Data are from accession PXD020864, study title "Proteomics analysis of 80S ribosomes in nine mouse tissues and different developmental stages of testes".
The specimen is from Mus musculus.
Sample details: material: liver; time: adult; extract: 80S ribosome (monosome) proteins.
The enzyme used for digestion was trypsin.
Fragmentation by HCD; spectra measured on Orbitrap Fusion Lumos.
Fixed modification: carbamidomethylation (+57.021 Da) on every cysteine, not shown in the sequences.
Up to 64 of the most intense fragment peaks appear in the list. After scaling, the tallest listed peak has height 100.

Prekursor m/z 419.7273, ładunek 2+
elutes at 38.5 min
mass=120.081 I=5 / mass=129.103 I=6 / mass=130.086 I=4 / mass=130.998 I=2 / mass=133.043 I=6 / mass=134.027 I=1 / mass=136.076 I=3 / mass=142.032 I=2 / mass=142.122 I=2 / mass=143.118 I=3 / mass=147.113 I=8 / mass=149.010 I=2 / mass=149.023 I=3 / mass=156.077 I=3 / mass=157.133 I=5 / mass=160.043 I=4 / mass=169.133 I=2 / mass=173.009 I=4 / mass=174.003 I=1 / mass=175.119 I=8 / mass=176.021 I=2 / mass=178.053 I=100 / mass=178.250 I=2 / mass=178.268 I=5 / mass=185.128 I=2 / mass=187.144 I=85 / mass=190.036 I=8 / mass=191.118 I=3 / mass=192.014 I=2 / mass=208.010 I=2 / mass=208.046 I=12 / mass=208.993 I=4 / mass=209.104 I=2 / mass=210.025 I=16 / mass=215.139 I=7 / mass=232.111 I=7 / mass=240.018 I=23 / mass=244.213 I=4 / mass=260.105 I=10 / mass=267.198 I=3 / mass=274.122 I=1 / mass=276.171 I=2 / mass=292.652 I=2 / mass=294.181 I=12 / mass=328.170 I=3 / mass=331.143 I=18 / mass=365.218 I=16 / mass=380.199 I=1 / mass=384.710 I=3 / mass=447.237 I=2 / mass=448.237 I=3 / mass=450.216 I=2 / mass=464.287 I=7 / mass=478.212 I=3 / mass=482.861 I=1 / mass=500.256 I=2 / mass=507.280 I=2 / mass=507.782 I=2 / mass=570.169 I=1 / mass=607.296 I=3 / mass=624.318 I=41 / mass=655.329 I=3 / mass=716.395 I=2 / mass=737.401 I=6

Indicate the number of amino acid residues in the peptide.
7 amino acid residues.

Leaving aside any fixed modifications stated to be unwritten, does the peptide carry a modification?
None to report.

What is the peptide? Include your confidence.
TLCVAFK
Match confidence: 99%

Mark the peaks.
147.113: y1, 294.181: y2, 365.218: y3, 464.287: y4, 624.318: y5, 737.401: y6, 215.139: b2, 129.103: y1-H2O, 130.086: y1-NH3, 276.171: y2-H2O, 607.296: y5-NH3, 187.144: a2, 331.143: int. CVA, 478.212: int. CVAF, 120.081: imm. F, 133.043: imm. C(cam)

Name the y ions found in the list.
y1, y2, y3, y4, y5 and y6.

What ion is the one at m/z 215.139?
The signal at m/z 215.139 corresponds to b2, namely the first 2 residues (TL), charge 1+.

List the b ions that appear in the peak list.
b2.